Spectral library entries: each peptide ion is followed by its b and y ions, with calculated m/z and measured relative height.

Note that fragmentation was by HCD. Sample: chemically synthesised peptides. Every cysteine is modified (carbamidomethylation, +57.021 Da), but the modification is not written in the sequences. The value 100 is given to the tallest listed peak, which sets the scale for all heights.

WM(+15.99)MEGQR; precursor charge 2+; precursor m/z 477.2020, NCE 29
(175.119 : 12) = y1
(303.178 : 2) = y2
(334.122 : 12) = b2
(360.199 : 25) = y3
(384.162 : 3) = y6 2+
(465.162 : 2) = b3
(489.242 : 28) = y4
(620.282 : 100) = y5
(767.317 : 44) = y6

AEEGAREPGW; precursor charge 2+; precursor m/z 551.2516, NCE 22
(201.087 : 100) = b2
(205.097 : 52) = y1
(262.119 : 8) = y2
(330.130 : 28) = b3
(359.171 : 46) = y3
(387.151 : 4) = b4
(420.696 : 4) = b8 2+
(451.212 : 55) = y8 2+
(488.214 : 6) = y4
(515.733 : 12) = y9 2+
(614.289 : 9) = b6
(644.315 : 19) = y5
(715.352 : 12) = y6
(743.332 : 37) = b7
(772.374 : 60) = y7
(840.385 : 3) = b8
(897.406 : 36) = b9
(901.416 : 80) = y8

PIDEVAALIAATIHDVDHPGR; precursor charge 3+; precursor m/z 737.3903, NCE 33
(175.119 : 39) = y1
(211.144 : 100) = b2
(326.171 : 50) = b3
(329.193 : 39) = y3
(455.214 : 66) = b4
(466.252 : 100) = y4
(466.720 : 22) = y8 2+
(554.282 : 25) = b5
(625.319 : 29) = b6
(644.823 : 64) = y12 2+
(680.347 : 25) = y6
(696.356 : 33) = b7
(701.365 : 35) = y13 2+
(757.907 : 19) = y14 2+
(795.374 : 29) = y7
(828.944 : 81) = y16 2+
(878.479 : 50) = y17 2+
(932.433 : 60) = y8
(1000.513 : 73) = y19 2+
(1045.517 : 34) = y9
(1146.565 : 32) = y10
(1217.602 : 28) = y11
(1288.639 : 36) = y12

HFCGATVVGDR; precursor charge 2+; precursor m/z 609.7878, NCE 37
(175.119 : 50) = y1
(285.135 : 63) = b2
(347.167 : 4) = y3
(446.236 : 4) = y4
(646.352 : 4) = y6
(774.410 : 39) = y8
(934.441 : 100) = y9
(1081.510 : 67) = y10

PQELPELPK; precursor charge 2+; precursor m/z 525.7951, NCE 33
(147.113 : 30) = y1
(226.119 : 59) = b2
(244.166 : 100) = y2
(292.176 : 9) = y5 2+
(355.161 : 32) = b3
(357.250 : 17) = y3
(468.245 : 39) = b4
(477.269 : 6) = y8 2+
(565.298 : 9) = b5
(583.345 : 55) = y5
(694.341 : 15) = b6
(696.429 : 18) = y6
(807.425 : 14) = b7
(825.472 : 51) = y7
(953.530 : 27) = y8

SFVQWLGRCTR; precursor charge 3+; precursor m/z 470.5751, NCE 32
(175.119 : 4) = y1
(235.108 : 13) = b2
(276.167 : 1) = y2
(296.653 : 1) = y4 2+
(325.164 : 4) = y5 2+
(334.176 : 1) = b3
(381.706 : 4) = y6 2+
(436.197 : 2) = y3
(474.745 : 20) = y7 2+
(538.775 : 46) = y8 2+
(588.309 : 100) = y9 2+
(649.320 : 1) = y5
(661.843 : 6) = y10 2+
(762.404 : 1) = y6
(948.483 : 1) = y7

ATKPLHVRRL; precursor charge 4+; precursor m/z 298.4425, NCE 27
(173.092 : 1) = b2
(272.190 : 1) = y4 2+
(297.528 : 3) = y7 3+
(340.226 : 1) = y8 3+
(340.719 : 8) = y5 2+
(373.908 : 2) = y9 3+
(397.261 : 5) = y6 2+
(445.788 : 100) = y7 2+
(509.835 : 3) = y8 2+

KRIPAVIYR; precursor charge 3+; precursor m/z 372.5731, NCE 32
(175.119 : 62) = y1
(248.174 : 3) = b4 2+
(283.692 : 7) = b5 2+
(285.203 : 15) = b2
(333.227 : 1) = b6 2+
(338.182 : 61) = y2
(398.287 : 6) = b3
(451.266 : 100) = y3
(494.309 : 5) = y8 2+
(495.340 : 2) = b4
(550.335 : 48) = y4
(566.377 : 35) = b5
(621.372 : 16) = y5
(665.446 : 9) = b6
(718.425 : 3) = y6

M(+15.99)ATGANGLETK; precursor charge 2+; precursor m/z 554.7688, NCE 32
(147.113 : 34) = y1
(219.080 : 100) = b2
(248.160 : 30) = y2
(320.127 : 19) = b3
(377.203 : 14) = y3
(547.309 : 24) = y5
(661.352 : 23) = y6
(789.410 : 58) = y8
(890.458 : 64) = y9

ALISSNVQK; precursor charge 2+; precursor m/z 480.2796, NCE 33
(147.113 : 5) = y1
(185.128 : 48) = b2
(275.171 : 15) = y2
(298.213 : 4) = b3
(331.677 : 1) = y6 2+
(374.240 : 6) = y3
(385.245 : 1) = b4
(444.761 : 1) = y8 2+
(488.283 : 5) = y4
(575.315 : 22) = y5
(662.347 : 100) = y6
(685.388 : 1) = b7
(775.431 : 72) = y7
(888.515 : 2) = y8

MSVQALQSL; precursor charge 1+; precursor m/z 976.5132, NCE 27
(132.102 : 2) = y1
(219.080 : 4) = b2
(219.134 : 1) = y2
(318.148 : 7) = b3
(347.193 : 20) = y3
(446.207 : 34) = b4
(460.277 : 12) = y4
(517.244 : 94) = b5
(630.328 : 100) = b6
(659.372 : 23) = y6
(758.387 : 63) = b7
(845.419 : 41) = b8

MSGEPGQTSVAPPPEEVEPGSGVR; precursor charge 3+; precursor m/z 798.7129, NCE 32
(175.119 : 8) = y1
(219.080 : 6) = b2
(276.101 : 4) = b3
(286.661 : 6) = y6 2+
(331.209 : 3) = y3
(405.144 : 10) = b4
(418.241 : 2) = y4
(475.262 : 4) = y5
(559.218 : 2) = b6
(572.315 : 69) = y6
(578.286 : 19) = y11 2+
(626.812 : 100) = y12 2+
(675.338 : 72) = y13 2+
(687.277 : 2) = b7
(701.358 : 26) = y7
(800.426 : 17) = y8
(929.469 : 18) = y9
(974.425 : 2) = b10
(1045.462 : 3) = b11
(1058.511 : 13) = y10
(1155.564 : 70) = y11
(1252.617 : 35) = y12
(1349.670 : 15) = y13
(1420.707 : 3) = y14